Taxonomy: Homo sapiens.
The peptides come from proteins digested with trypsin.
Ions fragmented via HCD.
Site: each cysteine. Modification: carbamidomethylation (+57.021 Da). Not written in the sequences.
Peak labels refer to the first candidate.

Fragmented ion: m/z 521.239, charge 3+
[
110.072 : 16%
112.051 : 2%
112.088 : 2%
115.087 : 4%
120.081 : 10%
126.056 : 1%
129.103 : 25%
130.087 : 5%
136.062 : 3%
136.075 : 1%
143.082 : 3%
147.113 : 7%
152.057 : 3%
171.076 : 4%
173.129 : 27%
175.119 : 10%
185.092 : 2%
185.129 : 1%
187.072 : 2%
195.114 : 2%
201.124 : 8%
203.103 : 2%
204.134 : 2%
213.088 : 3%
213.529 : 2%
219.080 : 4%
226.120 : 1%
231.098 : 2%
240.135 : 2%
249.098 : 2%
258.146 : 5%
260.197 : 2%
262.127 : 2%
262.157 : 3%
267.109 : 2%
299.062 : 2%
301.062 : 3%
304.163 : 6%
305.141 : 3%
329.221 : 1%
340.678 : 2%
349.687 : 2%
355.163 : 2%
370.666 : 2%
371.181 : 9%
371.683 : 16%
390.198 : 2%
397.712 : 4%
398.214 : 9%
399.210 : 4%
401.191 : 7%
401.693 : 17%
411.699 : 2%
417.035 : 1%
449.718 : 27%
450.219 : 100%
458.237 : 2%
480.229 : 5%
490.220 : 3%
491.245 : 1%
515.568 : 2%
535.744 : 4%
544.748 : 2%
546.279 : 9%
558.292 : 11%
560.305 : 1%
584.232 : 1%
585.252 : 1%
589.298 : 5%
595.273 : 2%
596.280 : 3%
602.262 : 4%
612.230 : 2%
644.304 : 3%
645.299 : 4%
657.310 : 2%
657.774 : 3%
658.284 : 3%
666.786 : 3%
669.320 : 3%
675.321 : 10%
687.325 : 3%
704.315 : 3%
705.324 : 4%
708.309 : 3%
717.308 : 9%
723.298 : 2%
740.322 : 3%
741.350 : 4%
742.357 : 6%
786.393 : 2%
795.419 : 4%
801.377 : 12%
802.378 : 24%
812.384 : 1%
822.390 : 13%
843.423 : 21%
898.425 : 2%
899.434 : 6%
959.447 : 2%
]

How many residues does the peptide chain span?
A total of 12 residues.

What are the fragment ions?
175.119 y_1 +R | 399.210 y_3 +HS | 546.279 y_4 +F | 675.321 y_5 +E | 822.390 y_6 +F | 411.699 y_6 2+ | 959.447 y_7 +H | 480.229 y_7 2+ | 544.748 y_8 2+ +E | 602.262 y_9 2+ +D | 666.786 y_10 2+ +E | 717.308 y_11 2+ +T | 740.322 b_6 | 370.666 b_6 2+ | 657.310 y_5-H2O | 535.744 y_8-H2O 2+ | 657.774 y_10-H2O 2+ | 708.309 y_11-H2O 2+ | 585.252 b_5-H2O | 723.298 b_6-NH3 | 515.568 precursor-NH3 3+ | 110.072 H immonium | 112.088 R-NH3 immonium | 120.081 F immonium

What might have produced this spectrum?
  KTEDEHFEFHSR | confident

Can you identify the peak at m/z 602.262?
m/z 602.262 represents y_9 2+, namely the last 9 residues (DEHFEFHSR), charge 2+.

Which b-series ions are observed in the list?
b6.

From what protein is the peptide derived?
Targeting protein for Xklp2 (TPX2, Q9ULW0), residues 449 to 460.